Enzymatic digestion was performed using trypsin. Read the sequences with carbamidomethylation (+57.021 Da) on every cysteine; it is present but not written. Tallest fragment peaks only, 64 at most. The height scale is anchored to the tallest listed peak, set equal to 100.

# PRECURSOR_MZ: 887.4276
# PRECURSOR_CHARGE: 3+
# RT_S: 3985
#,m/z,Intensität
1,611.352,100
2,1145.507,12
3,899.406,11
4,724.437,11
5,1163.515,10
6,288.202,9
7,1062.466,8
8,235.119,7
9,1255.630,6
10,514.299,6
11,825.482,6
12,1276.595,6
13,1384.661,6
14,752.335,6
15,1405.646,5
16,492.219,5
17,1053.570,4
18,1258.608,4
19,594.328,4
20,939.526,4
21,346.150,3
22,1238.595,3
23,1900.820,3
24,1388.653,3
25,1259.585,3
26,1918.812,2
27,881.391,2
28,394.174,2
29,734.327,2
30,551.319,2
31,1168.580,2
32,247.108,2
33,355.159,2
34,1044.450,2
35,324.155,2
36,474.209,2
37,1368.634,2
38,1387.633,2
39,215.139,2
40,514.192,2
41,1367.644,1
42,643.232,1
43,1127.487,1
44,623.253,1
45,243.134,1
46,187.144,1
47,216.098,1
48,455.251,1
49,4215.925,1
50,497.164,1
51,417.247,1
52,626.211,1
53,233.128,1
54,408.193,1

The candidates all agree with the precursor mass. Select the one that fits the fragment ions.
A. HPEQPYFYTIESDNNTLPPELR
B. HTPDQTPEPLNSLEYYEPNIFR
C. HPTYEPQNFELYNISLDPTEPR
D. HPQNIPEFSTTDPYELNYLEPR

A fits best. b and y ions matched in the spectrum: 18 for A, 0 for B, 1 for C and 3 for D.

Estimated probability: 99%
Fragment annotation:
  611.35 y5
  1145.51 b9-H2O
  899.41 b7
  724.44 y6
  1163.52 b9
  288.20 y2
  1062.47 b8
  235.12 b2
  1255.63 y11
  514.30 y4
  825.48 y7
  1276.60 b10
  1384.66 y12
  752.34 b6
  1405.65 b11
  492.22 b4
  1053.57 y9
  594.33 y5-NH3
  939.53 y8
  346.15 b3-H2O
  1238.60 y11-NH3
  1259.59 b10-NH3
  1918.81 b16-H2O
  881.39 b7-H2O
  734.33 b6-H2O
  355.16 PEQ internal
  1044.45 b8-H2O
  324.16 PPE internal
  474.21 b4-H2O
  1387.63 b11-H2O
  215.14 TI internal
  1367.64 y12-NH3
  243.13 IE internal
  187.14 TI-CO internal
  216.10 NT internal
  417.25 y3
  408.19 PYF internal